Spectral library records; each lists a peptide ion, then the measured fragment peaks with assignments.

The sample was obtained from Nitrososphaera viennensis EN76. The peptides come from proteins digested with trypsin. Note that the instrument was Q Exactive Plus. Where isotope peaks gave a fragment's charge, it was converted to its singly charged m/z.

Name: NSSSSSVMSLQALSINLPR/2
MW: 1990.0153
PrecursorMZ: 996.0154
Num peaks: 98
147.113 31
157.061 11
174.087 18 a2
175.119 59 y1
184.071 13 b2-H2O
187.091 13
201.123 24 internal SL
202.082 237 b2
223.933 29
226.082 12
235.093 72
242.149 33 internal LQ
244.092 43
246.127 15
253.093 42
255.144 20 y2-NH3
258.145 49
263.088 169
271.103 70 b3-H2O
272.172 363 y2
275.169 36
289.114 21 b3
313.114 40
331.123 67
340.125 40
343.162 22
358.135 115 b4-H2O
362.157 64
376.145 23 b4
385.255 86 y3
388.255 42
400.146 33
409.143 12
410.128 15
412.183 41
427.157 33
430.193 39
439.194 12
445.177 27
463.200 26
479.150 18
496.179 37
497.162 38
499.216 35
499.298 198 y4
503.280 58
514.190 48
515.176 50
517.224 18
532.199 38 b6-H2O
550.210 14 b6
578.219 14
595.249 19
596.234 35
602.350 16
612.382 140 y5
613.258 77
614.244 68
621.284 10 a7
631.267 88 b7-H2O
632.257 46 b7-NH3
649.276 54 b7
691.856 31
699.416 510 y6
744.291 16
745.288 16
749.431 13
765.378 10
780.323 11 b8
785.380 11
812.500 255 y7
848.412 18
849.338 24 b9-H2O
853.387 23
883.536 392 y8
962.426 12 b10-H2O
1011.593 505 y9
1090.520 19
1108.490 12 b11
1124.681 283 y10
1139.582 30
1161.552 39
1162.537 17
1194.683 22 y11-NH3
1211.710 696 y11
1243.561 36
1254.600 74
1325.717 23 y12-NH3
1342.751 999 y12
1382.692 60
1441.821 163 y13
1489.680 14
1511.791 10
1528.847 245 y14
1615.879 152 y15
1630.802 30
1702.899 61
1790.940 10
Conf.: 0.99

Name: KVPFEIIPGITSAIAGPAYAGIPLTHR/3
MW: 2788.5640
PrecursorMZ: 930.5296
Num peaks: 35
223.006 46
223.023 29
228.173 42 b2
245.130 36 internal PF
309.839 31
312.178 33 y2
351.203 29
374.171 170 internal PFE
487.256 283 internal PFEI
547.828 55 b10++
600.340 152 internal PFEII
623.363 999 y5
640.366 76
668.389 39 b13-H2O++
711.393 79
714.416 55 b6
793.465 527 y7
799.509 39 a7
827.506 441 b7
864.505 502 y8
982.054 32 y20++
982.544 98
1027.564 363 y9
1094.659 187 b10
1195.661 871 y11
1252.681 942 y12
1323.717 375 y13
1324.737 259
1330.682 40
1353.789 95 b13
1354.774 57
1362.373 34
1436.823 58 y14
1538.901 40
1594.889 43 b16
Conf.: 0.99